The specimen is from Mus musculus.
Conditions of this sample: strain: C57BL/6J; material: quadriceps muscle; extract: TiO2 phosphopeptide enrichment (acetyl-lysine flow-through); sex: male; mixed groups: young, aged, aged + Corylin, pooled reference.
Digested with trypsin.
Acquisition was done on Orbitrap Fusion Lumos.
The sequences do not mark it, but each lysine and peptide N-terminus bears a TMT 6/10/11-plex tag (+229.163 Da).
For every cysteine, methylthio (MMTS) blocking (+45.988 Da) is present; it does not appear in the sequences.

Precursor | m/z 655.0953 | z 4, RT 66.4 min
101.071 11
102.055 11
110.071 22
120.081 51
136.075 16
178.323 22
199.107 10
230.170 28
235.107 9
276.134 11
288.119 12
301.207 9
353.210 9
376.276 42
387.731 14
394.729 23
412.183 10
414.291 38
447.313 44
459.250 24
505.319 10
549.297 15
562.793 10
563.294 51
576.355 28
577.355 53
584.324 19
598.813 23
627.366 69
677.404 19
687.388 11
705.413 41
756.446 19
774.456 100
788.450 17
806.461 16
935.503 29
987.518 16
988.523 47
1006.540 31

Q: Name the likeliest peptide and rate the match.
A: ALYQTEAFTADFQQPTEAK, near certain

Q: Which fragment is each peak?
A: 101.071 [Q immonium] | 102.055 [E immonium] | 120.081 [F immonium] | 136.075 [Y immonium] | 199.107 [int(PT)] | 230.170 [cleaved tag] | 276.134 [int(FQ)] | 288.119 [int(TAD)] | 301.207 [b(1)] | 376.276 [y(1)] | 387.731 [y(5) 2+] | 414.291 [b(2)] | 447.313 [y(2)] | 576.355 [y(3)] | 577.355 [b(3)] | 677.404 [y(4)] | 705.413 [b(4)] | 756.446 [y(5)-H2O] | 774.456 [y(5)] | 788.450 [b(5)-H2O] | 806.461 [b(5)] | 935.503 [b(6)] | 988.523 [b(7)-H2O] | 1006.540 [b(7)]

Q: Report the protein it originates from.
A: Serine protease inhibitor A3K (Serpina3k, P07759), residues 158 to 176.

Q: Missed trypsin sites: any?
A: Count: 0.